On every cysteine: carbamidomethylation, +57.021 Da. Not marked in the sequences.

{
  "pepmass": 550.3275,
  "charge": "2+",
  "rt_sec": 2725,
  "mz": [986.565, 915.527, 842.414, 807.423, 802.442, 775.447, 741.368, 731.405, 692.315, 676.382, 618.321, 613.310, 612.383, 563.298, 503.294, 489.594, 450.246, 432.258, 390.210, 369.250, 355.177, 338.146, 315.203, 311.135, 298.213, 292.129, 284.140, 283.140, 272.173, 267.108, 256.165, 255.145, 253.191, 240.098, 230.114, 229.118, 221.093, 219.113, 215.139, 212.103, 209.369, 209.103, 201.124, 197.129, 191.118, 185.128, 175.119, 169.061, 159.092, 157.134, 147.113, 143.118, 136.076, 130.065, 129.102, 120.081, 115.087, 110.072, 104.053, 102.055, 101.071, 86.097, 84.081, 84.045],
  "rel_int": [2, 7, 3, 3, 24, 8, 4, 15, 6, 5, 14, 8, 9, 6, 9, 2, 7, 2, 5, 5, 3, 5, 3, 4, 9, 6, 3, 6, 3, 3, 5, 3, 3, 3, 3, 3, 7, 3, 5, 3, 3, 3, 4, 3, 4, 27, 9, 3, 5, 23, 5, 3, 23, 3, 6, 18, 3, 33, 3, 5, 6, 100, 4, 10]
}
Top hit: LAIALDISQR 99%
Mods: none
Theoretical neutral mass: 1098.6397 Da
Mass error: +0.7 ppm
Cleavages seen: 8 of 9
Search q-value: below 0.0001
Taxon: Cupriavidus necator
Measured neutral mass: 1098.640 Da
Annotated peaks:
175.12  y1+
390.21  y3+
503.29  y4+
618.32  y5+
731.41  y6+
802.44  y7+
915.53  y8+
986.57  y9+
185.13  b2+
298.21  b3+
369.25  b4+
157.13  a2+
201.12  int. IS
229.12  int. LD
256.17  int. AIA
84.05  Q-NH3 immonium
86.10  L/I immonium
101.07  Q immonium

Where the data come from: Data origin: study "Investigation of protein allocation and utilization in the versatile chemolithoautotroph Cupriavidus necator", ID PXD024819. The sample analysed here came from Cupriavidus necator H16. Protease: trypsin. The fragmentation method was HCD, and the measurements were made on Q Exactive HF.